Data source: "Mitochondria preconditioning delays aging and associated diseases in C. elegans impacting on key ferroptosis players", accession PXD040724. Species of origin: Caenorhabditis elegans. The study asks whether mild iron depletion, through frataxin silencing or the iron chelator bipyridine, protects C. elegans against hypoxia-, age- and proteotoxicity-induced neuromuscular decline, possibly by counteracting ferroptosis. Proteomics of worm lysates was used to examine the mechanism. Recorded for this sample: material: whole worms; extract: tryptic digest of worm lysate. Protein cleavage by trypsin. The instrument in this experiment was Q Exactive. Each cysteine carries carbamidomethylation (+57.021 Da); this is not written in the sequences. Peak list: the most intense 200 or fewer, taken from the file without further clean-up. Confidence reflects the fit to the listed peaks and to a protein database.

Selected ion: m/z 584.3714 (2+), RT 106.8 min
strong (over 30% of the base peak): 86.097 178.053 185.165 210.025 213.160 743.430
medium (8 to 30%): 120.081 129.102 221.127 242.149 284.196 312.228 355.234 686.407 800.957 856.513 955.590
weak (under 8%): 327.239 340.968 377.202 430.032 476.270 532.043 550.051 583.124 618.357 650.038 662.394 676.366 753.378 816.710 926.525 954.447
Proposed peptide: LVVIGPLVETK
Confidence: 0.99
Other possibilities: none
Modifications: none
Elemental formula: C55H98N12O15
Precursor error: +0.7 ppm
Explained intensity: 59%
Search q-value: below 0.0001
Taxon: Caenorhabditis elegans
Labelled peaks:
86.097 Imm-L/I
185.165 a2
213.160 b2
743.430 y7
856.513 y8
312.228 b3
129.102 y1-H2O
686.407 y6
377.202 y3
476.270 y4